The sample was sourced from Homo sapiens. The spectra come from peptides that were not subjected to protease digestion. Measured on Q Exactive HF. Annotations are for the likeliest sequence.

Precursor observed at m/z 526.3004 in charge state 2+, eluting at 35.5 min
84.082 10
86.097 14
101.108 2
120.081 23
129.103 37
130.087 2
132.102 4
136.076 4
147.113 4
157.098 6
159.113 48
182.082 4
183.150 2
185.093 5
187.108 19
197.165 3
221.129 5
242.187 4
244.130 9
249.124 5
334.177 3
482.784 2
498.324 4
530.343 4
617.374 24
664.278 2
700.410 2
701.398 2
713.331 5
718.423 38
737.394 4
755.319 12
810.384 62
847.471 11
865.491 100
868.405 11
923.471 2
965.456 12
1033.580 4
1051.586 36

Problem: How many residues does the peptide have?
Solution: Residues: 9.

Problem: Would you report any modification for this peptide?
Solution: No, there is none to report.

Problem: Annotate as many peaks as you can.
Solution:
147.113	y1
530.343	y4
617.374	y5
718.423	y6
865.491	y7
482.784	y8²⁺
187.108	b2
334.177	b3
129.103	y1-H2O
130.087	y1-NH3
700.410	y6-H2O
701.398	y6-NH3
159.113	a2
1051.586	precursor
221.129	FT-CO internal
249.124	FT internal
84.082	K-NH3 immonium
101.108	K immonium
120.081	F immonium

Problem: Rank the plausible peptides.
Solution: SVFTSVRQK
Confidence: 99%

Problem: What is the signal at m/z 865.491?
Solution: m/z 865.491 is identified as y7, representing the last 7 residues (FTSVRQK), charge 1+.